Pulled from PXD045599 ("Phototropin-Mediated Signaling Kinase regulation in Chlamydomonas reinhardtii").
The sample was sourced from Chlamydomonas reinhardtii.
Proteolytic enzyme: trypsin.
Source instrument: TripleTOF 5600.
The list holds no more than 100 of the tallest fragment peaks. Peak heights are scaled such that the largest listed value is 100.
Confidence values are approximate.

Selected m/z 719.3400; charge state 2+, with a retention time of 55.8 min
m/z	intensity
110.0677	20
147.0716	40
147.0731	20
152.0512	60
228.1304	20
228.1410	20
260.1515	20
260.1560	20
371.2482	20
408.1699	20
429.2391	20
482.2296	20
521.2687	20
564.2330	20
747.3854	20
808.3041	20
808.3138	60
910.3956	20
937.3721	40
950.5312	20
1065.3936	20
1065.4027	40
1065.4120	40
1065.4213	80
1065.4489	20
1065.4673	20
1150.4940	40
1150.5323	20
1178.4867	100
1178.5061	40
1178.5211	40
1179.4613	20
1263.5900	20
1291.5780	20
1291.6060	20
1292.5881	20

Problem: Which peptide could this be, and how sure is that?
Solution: RYDEEDEQLLQ (prob. 0.99)

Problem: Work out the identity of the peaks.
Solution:
mz,ion
1178.4867,b9
808.3138,b6
1065.4120,b8
1150.4940,a9
260.1560,y2
564.2330,b4
1291.5780,b10
1292.5881,b10 iso1

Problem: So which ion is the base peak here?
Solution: The peak at m/z 1178.4867 belongs to b9, i.e. the first 9 residues (RYDEEDEQL), charge 1+.

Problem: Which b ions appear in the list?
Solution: b4, b6, b8, b9 and b10.

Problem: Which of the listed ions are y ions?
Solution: y2.